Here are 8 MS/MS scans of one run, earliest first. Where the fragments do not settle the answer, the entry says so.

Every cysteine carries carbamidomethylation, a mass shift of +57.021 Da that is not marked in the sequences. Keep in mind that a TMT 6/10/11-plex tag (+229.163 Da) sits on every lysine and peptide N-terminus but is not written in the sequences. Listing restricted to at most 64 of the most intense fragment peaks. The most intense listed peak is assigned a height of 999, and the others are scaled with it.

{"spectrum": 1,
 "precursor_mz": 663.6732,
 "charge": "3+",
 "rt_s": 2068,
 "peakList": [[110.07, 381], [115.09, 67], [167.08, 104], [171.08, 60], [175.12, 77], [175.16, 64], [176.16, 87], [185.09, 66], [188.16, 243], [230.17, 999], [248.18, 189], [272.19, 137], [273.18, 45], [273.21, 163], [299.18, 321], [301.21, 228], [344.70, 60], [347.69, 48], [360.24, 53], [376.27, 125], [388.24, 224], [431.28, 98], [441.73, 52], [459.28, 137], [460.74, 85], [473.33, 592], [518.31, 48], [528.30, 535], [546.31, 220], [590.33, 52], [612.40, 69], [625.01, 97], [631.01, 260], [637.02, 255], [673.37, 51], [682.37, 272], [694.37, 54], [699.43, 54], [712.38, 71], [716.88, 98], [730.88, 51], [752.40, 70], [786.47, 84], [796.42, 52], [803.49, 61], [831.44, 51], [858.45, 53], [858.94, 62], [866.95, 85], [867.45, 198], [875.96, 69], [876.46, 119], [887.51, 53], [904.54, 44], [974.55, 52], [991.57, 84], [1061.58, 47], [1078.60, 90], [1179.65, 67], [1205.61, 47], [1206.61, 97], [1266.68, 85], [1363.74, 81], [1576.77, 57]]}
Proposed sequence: ASAS(+79.97)PSTSSTSSRPK
Estimated probability: 80%
Not ruled out: ASASPS(+79.97)TSSTSSRPK (prob. 15%)
The site of the modification is ambiguous.
Interpreted peaks for the first candidate: 167.08 int PS-H2O | 185.09 int PS | 230.17 whole tag | 273.21 a1 | 301.21 b1 | 360.24 a2 | 376.27 y1 | 388.24 b2 | 431.28 a3 | 459.28 b3 | 473.33 y2 | 528.30 b4-H3PO4 | 590.33 y9++ | 612.40 y3-NH3 | 631.01 precursor-H3PO4+++ | 673.37 y11-H2O++ | 682.37 y11++ | 699.43 y4-NH3 | 712.38 b6-H3PO4 | 716.88 y12-H3PO4++ | 752.40 y13-H3PO4++ | 786.47 y5-NH3 | 803.49 y5 | 887.51 y6-NH3 | 904.54 y6 | 974.55 y7-NH3 | 991.57 y7 | 1061.58 y8-NH3 | 1078.60 y8 | 1179.65 y9 | 1266.68 y10 | 1363.74 y11

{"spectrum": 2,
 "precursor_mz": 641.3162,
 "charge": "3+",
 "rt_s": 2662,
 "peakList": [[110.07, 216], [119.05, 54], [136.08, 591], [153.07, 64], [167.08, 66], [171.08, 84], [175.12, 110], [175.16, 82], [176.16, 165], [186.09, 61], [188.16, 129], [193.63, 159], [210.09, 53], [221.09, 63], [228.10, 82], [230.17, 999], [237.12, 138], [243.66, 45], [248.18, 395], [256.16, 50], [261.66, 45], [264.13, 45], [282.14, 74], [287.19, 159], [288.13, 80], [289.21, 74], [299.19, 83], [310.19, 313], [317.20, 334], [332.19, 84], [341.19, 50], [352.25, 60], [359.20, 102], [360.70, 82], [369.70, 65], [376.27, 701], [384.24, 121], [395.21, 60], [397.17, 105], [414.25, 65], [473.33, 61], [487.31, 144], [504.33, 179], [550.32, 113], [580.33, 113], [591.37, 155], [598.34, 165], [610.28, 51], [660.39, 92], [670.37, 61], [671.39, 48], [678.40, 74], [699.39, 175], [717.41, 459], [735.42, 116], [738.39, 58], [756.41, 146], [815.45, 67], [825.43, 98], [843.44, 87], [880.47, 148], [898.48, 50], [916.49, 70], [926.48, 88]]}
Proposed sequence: SPPSTGST(+79.97)YGSSQK
Estimated probability: 55%
Not ruled out: SPPSTGSTYGS(+79.97)SQK (prob. 30%); SPPSTGS(+79.97)TYGSSQK (prob. 5%)
The site of the modification is ambiguous.
Interpreted peaks for the first candidate: 136.08 immonium Y | 221.09 int YG | 230.17 whole tag | 264.13 int PPS-H2O | 282.14 int PPS | 289.21 a1 | 317.20 b1 | 359.20 y5-H2O++ | 376.27 y1 | 414.25 b2 | 487.31 y2-NH3 | 504.33 y2 | 580.33 b4-H2O | 591.37 y3 | 598.34 b4 | 660.39 y4-H2O | 671.39 a5 | 678.40 y4 | 699.39 b5 | 717.41 y5-H2O | 735.42 y5 | 738.39 b6-H2O | 756.41 b6 | 815.45 a7 | 825.43 b7-H2O | 843.44 b7 | 880.47 y6-H2O | 898.48 y6 | 926.48 b8-H3PO4

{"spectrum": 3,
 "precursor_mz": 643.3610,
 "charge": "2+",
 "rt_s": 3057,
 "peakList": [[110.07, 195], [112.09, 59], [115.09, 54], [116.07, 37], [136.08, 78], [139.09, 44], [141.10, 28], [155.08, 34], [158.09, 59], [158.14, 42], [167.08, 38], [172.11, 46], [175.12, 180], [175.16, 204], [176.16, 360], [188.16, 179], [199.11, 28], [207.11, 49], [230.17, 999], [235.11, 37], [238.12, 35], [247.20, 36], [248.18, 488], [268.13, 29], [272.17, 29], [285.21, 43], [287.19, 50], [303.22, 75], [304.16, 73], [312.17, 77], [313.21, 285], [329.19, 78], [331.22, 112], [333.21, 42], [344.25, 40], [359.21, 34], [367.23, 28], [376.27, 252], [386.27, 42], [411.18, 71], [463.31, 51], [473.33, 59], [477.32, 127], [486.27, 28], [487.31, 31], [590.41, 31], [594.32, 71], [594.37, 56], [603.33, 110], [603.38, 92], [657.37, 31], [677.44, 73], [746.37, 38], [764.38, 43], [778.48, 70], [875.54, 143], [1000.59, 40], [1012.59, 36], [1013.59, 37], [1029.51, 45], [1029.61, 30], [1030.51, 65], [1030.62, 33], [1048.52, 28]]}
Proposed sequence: T(+79.97)PTSLTK
Estimated probability: 90%
Interpreted peaks: 230.17 whole tag | 376.27 y1 | 411.18 b1 | 477.32 y2 | 590.41 y3 | 594.37 precursor-H3PO4++ | 677.44 y4 | 778.48 y5 | 875.54 y6

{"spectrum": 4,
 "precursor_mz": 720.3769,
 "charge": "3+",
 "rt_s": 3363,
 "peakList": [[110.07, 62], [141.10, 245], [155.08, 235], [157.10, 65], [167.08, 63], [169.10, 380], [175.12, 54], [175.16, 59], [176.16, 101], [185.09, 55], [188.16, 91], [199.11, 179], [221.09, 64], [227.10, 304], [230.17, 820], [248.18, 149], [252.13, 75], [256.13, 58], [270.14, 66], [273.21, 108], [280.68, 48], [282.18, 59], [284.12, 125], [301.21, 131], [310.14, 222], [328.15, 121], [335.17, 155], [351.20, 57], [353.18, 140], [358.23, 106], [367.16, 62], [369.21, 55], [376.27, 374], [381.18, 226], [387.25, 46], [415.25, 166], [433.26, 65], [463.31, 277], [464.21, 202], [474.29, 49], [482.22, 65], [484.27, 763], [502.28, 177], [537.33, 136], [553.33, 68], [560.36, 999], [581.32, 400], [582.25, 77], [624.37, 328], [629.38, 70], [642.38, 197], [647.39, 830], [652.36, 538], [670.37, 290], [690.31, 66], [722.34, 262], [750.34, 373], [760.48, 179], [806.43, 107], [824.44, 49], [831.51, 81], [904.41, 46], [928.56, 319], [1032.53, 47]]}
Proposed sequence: AGGS(+79.97)PAPGPETPAISPSK
Estimated probability: 95%
Interpreted peaks: 141.10 int PA-CO | 155.08 int PG | 157.10 int SP-CO | 167.08 int SP-H2O | 169.10 int PA | 185.09 int SP | 199.11 int TP | 227.10 int PE | 230.17 whole tag | 252.13 int PGP | 270.14 int TPA | 273.21 a1 | 280.68 y3++ | 282.18 int PAI | 284.12 int GPE | 301.21 b1 | 310.14 int PET-H2O | 328.15 int PET | 358.23 b2 | 369.21 int PAIS | 376.27 y1 | 381.18 int PGPE | 387.25 a3 | 415.25 b3 | 463.31 y2 | 482.22 int PGPET | 484.27 b4-H3PO4 | 560.36 y3 | 581.32 b5-H3PO4 | 582.25 b4 | 629.38 y4-H2O | 647.39 y4 | 652.36 b6-H3PO4 | 722.34 a6 | 750.34 b6 | 760.48 y5 | 806.43 b8-H3PO4 | 831.51 y6 | 904.41 b8 | 928.56 y7 | 1032.53 b10-H3PO4

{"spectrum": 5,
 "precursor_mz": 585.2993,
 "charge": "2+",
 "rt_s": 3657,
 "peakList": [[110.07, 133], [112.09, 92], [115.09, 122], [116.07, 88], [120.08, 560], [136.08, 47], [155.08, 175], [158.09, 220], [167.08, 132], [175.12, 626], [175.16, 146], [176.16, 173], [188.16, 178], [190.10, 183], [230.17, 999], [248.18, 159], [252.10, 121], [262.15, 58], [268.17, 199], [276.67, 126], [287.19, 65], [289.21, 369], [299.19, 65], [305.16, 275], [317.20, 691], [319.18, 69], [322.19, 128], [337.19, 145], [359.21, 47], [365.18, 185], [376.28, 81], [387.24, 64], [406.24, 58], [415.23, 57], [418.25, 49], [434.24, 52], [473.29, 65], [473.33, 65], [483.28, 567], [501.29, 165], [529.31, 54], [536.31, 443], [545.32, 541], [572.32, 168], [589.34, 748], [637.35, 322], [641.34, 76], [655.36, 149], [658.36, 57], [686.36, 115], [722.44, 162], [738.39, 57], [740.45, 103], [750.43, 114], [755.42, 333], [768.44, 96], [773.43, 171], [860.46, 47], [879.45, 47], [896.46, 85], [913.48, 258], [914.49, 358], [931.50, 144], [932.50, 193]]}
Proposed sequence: SPS(+79.97)PGLFR
Estimated probability: 98%
Interpreted peaks: 112.09 immonium R-NH3 | 120.08 immonium F | 155.08 int PG | 158.09 y1-NH3 | 175.12 y1 | 230.17 whole tag | 268.17 int PGL | 289.21 a1 | 305.16 y2-NH3 | 317.20 b1 | 322.19 y2 | 415.23 int PGLF | 418.25 y3-NH3 | 483.28 b3-H3PO4 | 536.31 precursor-H3PO4++ | 572.32 y5-NH3 | 589.34 y5 | 637.35 b5-H3PO4 | 658.36 y6-H3PO4 | 750.43 b6-H3PO4 | 755.42 y7-H3PO4

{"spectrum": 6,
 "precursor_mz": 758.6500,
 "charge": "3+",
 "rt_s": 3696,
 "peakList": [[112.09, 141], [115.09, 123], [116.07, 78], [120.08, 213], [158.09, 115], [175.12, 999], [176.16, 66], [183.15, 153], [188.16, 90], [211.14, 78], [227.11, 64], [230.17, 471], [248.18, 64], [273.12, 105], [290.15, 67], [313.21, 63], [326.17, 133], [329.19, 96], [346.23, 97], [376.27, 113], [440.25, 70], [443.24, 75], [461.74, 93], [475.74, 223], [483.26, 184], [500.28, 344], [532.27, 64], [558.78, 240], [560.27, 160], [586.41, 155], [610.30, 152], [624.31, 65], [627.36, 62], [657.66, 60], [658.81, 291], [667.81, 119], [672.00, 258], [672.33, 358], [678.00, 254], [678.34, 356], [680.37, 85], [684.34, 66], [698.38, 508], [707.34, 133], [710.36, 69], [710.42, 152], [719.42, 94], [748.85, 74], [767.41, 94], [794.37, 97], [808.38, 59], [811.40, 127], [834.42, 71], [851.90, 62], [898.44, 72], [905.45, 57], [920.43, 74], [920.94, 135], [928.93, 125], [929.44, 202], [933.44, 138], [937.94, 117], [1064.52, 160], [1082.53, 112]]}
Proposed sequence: M(+15.99)S(+79.97)CFS(+79.97)RPSMSPTPLDR
Estimated probability: 55%
Not ruled out: MS(+79.97)CFSRPSM(+15.99)S(+79.97)PTPLDR (prob. 10%); MSCFS(+79.97)RPSM(+15.99)S(+79.97)PTPLDR (prob. 10%); MSCFSRPS(+79.97)M(+15.99)S(+79.97)PTPLDR (prob. 5%)
The site of the modification is ambiguous.
Interpreted peaks for the first candidate: 112.09 immonium R-NH3 | 120.08 immonium F | 158.09 y1-NH3 | 175.12 y1 | 230.17 whole tag | 273.12 y2-NH3 | 290.15 y2 | 326.17 int PLD | 483.26 y4-NH3 | 500.28 y4 | 680.37 y6-H2O | 698.38 y6 | 767.41 y7-H2O | 898.44 y8-H2O | 1082.53 y10-H2O

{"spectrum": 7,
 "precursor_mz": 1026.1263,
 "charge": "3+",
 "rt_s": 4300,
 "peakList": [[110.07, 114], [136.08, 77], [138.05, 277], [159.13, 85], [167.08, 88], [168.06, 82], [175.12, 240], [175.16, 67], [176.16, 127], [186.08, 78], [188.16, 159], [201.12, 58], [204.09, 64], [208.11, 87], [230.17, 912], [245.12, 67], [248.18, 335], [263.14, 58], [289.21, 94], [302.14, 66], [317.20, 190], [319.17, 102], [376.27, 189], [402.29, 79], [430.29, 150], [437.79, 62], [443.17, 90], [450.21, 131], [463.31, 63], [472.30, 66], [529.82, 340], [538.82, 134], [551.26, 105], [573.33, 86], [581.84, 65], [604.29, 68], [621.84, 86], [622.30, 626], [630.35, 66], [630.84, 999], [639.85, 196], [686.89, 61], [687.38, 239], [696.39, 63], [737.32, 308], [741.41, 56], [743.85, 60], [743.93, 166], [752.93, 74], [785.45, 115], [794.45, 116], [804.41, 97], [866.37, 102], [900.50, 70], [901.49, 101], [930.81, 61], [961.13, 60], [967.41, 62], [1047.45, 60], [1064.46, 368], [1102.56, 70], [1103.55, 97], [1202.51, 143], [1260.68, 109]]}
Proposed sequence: SLSKS(+79.97)DSDLLTCS(+79.97)PTEDATMGSR
Estimated probability: 80%
Not ruled out: SLSKSDS(+79.97)DLLTCS(+79.97)PTEDATMGSR (prob. 10%); SLS(+79.97)KSDSDLLTCS(+79.97)PTEDATMGSR (prob. 5%)
The site of the modification is ambiguous.
Interpreted peaks for the first candidate: 175.12 y1 | 201.12 int LS | 230.17 whole tag | 245.12 y2-NH3 | 289.21 a1 | 302.14 y3-NH3 | 317.20 b1 | 319.17 y3 | 402.29 a2 | 430.29 b2 | 437.79 b4++ | 443.17 int PTED | 450.21 y4 | 472.30 b5-H3PO4++ | 529.82 b6-H3PO4++ | 551.26 y5 | 573.33 b7-H3PO4++ | 604.29 y6-H2O | 622.30 y6 | 630.84 b8-H3PO4++ | 687.38 b9-H3PO4++ | 737.32 y7 | 743.93 b10-H3PO4++ | 794.45 b11-H3PO4++ | 866.37 y8 | 967.41 y9 | 1064.46 y10 | 1260.68 b8-H3PO4

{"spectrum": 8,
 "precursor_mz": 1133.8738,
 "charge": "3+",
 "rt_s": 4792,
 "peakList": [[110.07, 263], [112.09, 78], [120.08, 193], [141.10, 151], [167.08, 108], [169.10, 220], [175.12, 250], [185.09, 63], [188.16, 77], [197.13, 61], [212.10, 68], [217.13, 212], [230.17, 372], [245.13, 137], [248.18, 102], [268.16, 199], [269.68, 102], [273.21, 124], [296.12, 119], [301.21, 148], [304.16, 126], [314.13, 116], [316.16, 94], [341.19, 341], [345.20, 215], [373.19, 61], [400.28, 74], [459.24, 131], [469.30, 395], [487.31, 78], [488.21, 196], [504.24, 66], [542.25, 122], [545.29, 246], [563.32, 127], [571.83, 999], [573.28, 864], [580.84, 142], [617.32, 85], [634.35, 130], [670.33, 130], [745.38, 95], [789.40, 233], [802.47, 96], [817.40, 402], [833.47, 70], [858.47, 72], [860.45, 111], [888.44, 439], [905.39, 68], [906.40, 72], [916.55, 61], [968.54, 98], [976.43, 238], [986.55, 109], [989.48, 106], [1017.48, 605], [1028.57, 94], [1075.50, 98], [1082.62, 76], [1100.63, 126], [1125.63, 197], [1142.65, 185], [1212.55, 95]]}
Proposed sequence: DGGNPFAEPSELDNPFQDPAVIQHRPS(+79.97)R
Estimated probability: 90%
Interpreted peaks: 110.07 immonium H | 112.09 immonium R-NH3 | 120.08 immonium F | 141.10 int PA-CO | 167.08 int PS-H2O | 169.10 int PA | 175.12 y1 | 185.09 int PS | 212.10 int NP | 217.13 int PF-CO | 230.17 whole tag | 245.13 int PF | 268.16 int PAV | 296.12 int EPS-H2O | 314.13 int EPS | 316.16 int PFA | 341.19 y3-H3PO4 | 345.20 b1 | 373.19 int PFQ | 459.24 b3 | 488.21 int PFQD | 542.25 int PSELD | 545.29 a4 | 571.83 y10-H3PO4++ | 573.28 b4 | 634.35 y5-H3PO4 | 670.33 b5 | 789.40 a6 | 817.40 b6 | 860.45 a7 | 888.44 b7 | 989.48 a8 | 1017.48 b8 | 1142.65 y10-H3PO4

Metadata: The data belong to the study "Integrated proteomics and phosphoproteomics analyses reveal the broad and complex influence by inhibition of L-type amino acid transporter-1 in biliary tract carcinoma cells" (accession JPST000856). organism=Homo sapiens. Experimental condition: strain: KKU-213; material: biliary tract cancer cells; extract: IMAC phosphopeptide enrichment. Protease: trypsin. Instrument of acquisition: Q Exactive.